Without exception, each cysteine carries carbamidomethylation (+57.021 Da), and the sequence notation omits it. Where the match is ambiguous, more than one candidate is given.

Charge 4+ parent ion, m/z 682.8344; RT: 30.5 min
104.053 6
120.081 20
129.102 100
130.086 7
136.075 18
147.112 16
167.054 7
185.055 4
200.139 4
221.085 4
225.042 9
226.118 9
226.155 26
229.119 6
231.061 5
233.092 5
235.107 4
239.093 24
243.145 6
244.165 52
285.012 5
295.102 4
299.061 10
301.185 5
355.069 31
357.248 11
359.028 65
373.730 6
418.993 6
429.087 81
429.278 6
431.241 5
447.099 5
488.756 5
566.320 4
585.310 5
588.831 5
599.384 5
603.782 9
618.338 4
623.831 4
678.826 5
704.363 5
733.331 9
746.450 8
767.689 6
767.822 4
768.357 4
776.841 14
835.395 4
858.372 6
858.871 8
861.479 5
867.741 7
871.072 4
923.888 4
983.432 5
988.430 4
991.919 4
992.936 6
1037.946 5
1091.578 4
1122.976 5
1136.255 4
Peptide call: KTAKPKVEMYSGSDDDDDFNKLPK - 0.99
Chemical formula: C118H186N30O42S
Calculated monoisotopic mass: 2727.3062 Da
Precursor mass error: +0.9 ppm
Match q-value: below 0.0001
Protein match: Eukaryotic translation initiation factor 5B (EIF5B, O60841)
Observed mass: 2727.308 Da
Marked peaks:
104.053 6 M immonium
120.081 20 F immonium
129.102 100 y1-18
130.086 7 y1-17
136.075 18 Y immonium
147.112 16 y1
167.054 7 unassigned
185.055 4 unassigned
200.139 4 unassigned
221.085 4 unassigned
225.042 9 unassigned
226.118 9 unassigned
226.155 26 y2-18
229.119 6 unassigned
231.061 5 unassigned
233.092 5 unassigned
235.107 4 unassigned
239.093 24 unassigned
243.145 6 unassigned
244.165 52 y2
285.012 5 unassigned
295.102 4 unassigned
299.061 10 unassigned
301.185 5 b3
355.069 31 unassigned
357.248 11 y3
359.028 65 unassigned
373.730 6 y6^2
418.993 6 unassigned
429.087 81 unassigned
429.278 6 b4
431.241 5 y7^2
447.099 5 unassigned
488.756 5 y8^2
566.320 4 unassigned
585.310 5 unassigned
588.831 5 b10^2
599.384 5 y5
603.782 9 y10^2
618.338 4 unassigned
623.831 4 b11-17^2
678.826 5 unassigned
704.363 5 b13^2
733.331 9 y13^2
746.450 8 y6
767.689 6 unassigned
767.822 4 y14-18^2
768.357 4 unassigned
776.841 14 y14^2
835.395 4 unassigned
858.372 6 y15^2
858.871 8 y15^2+i
861.479 5 y7
867.741 7 unassigned
871.072 4 unassigned
923.888 4 y16^2
983.432 5 unassigned
988.430 4 unassigned
991.919 4 b18^2
992.936 6 unassigned
1037.946 5 y18^2
1091.578 4 unassigned
1122.976 5 unassigned
1136.255 4 unassigned

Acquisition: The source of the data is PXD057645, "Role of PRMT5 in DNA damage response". Origin (species): Homo sapiens. The protease used was trypsin. The instrument was Orbitrap Exploris 240, and the fragmentation method was HCD.